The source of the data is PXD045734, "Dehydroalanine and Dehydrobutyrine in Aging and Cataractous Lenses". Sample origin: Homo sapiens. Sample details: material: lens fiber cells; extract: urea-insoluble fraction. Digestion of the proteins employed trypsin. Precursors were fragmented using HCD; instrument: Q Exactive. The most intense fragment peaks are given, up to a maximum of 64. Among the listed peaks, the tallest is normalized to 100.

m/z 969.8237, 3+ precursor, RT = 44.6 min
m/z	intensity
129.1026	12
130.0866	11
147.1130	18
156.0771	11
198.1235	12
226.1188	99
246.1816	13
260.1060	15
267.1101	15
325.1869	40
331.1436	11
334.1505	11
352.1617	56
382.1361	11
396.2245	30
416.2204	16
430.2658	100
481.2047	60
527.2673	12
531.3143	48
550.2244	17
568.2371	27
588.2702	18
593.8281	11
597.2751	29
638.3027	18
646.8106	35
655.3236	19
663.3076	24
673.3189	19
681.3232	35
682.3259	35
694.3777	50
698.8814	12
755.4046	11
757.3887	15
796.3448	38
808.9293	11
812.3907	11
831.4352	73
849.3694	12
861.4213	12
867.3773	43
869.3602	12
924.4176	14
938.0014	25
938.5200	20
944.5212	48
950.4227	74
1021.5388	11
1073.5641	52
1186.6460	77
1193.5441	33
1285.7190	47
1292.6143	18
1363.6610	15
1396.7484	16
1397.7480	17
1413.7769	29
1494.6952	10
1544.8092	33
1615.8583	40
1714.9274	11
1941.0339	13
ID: VDHESLN[Deamidated]ATPQVAMQVLEIHYTPSVK
ID confidence: highly likely
Alternative assignments: none close
PTMs: deamidation on N7; Molecular formula: C128H203N33O42S; Error: +0.3 ppm; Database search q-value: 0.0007; Precursor neutral mass: 2906.449 Da
Fragment matches: 129.10 [y1-H2O+]; 130.09 [y1-NH3+]; 147.11 [y1+]; 198.12 [internal-PQ-CO]; 226.12 [internal-PQ]; 246.18 [y2+]; 260.11 [internal-MQ]; 267.11 [internal-HE]; 325.19 [internal-PQV]; 331.14 [internal-AMQ]; 334.15 [b3-H2O+]; 352.16 [b3+]; 382.14 [internal-DHE]; 396.22 [internal-PQVA]; 416.22 [y7++]; 430.27 [y4+]; 481.20 [b4+]; 527.27 [internal-PQVAM]; 531.31 [y5+]; 550.22 [b5-H2O+]; 568.24 [b5+]; 588.27 [b11-H2O++]; 593.83 [y10++]; 597.28 [b11++]; 638.30 [b12-NH3++]; 646.81 [b12++]; 655.32 [internal-PQVAMQ]; 663.31 [b6-H2O+]; 673.32 [b13-H2O++]; 681.32 [b6+]; 682.33 [b13++]; 694.38 [y6+]; 698.88 [y12-NH3++]; 796.34 [b7+]; 831.44 [y7+]; 849.37 [b8-H2O+]; 861.42 [b16++]; 867.38 [b8+]; 944.52 [y8+]; 950.42 [b9-H2O+]; 1073.56 [y9+]; 1186.65 [y10+]; 1193.54 [b11+]; 1285.72 [y11+]; 1292.61 [b12+]; 1363.66 [b13+]; 1396.75 [y12-NH3+]; 1397.75 [y12-NH3+ M+1]; 1413.78 [y12+]; 1494.70 [b14+]; 1544.81 [y13+]; 1615.86 [y14+]; 1714.93 [y15+]